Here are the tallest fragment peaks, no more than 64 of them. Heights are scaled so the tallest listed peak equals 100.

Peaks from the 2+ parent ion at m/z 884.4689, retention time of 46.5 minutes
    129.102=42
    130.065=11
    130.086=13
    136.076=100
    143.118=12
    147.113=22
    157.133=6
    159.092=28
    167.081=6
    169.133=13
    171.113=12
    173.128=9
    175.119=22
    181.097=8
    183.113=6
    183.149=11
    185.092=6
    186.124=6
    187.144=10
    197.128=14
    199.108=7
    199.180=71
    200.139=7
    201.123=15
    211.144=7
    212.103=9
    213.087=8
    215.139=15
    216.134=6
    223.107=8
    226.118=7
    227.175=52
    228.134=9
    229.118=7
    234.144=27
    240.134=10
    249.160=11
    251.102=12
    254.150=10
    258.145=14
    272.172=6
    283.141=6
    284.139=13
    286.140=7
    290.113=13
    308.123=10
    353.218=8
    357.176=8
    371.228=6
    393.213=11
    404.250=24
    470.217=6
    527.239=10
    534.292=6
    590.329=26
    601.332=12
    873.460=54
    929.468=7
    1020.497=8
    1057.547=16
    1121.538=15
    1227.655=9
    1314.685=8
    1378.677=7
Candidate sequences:
* LLYSGITM[+15.9949]PWWGISK (prob. 99%)
Modified residues: oxidation on M8; Molecular formula: C85H126N18O21S; Precursor error: +9.4 ppm; Matched intensity: 75%; Neutral mass: 1766.923 Da; Order taken from the database: S4-G5, P9-W10, G12-I13
Fragment ions:
| m/z | ion |
|---|---|
| 129.10 | y1-H2O |
| 130.09 | y1-NH3 |
| 136.08 | immonium Y |
| 143.12 | internal GI-CO |
| 147.11 | y1 |
| 159.09 | immonium W |
| 171.11 | internal GI |
| 173.13 | internal IS-CO |
| 183.11 | internal IS-H2O |
| 187.14 | internal IT-CO |
| 197.13 | internal IT-H2O |
| 199.18 | a2 |
| 201.12 | internal IS |
| 215.14 | internal IT |
| 216.13 | y2-H2O |
| 223.11 | internal YS-CO |
| 227.18 | b2 |
| 234.14 | y2 |
| 240.13 | internal SGI-H2O |
| 251.10 | internal YS |
| 258.15 | internal SGI |
| 284.14 | internal PW |
| 290.11 | internal YSG-H2O |
| 308.12 | internal YSG |
| 404.25 | y4 |
| 470.22 | internal PWW |
| 527.24 | internal PWWG |
| 534.29 | b5 |
| 590.33 | y5 |
| 873.46 | y7 |
| 1020.50 | y8 |
| 1057.55 | y9-CH4SO |
| 1121.54 | y9 |
| 1227.66 | y11-CH4SO |
| 1314.69 | y12-CH4SO |
| 1378.68 | y12 |

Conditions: The proteins underwent trypsin digestion. Fragment spectra were generated by HCD and measured on Q Exactive.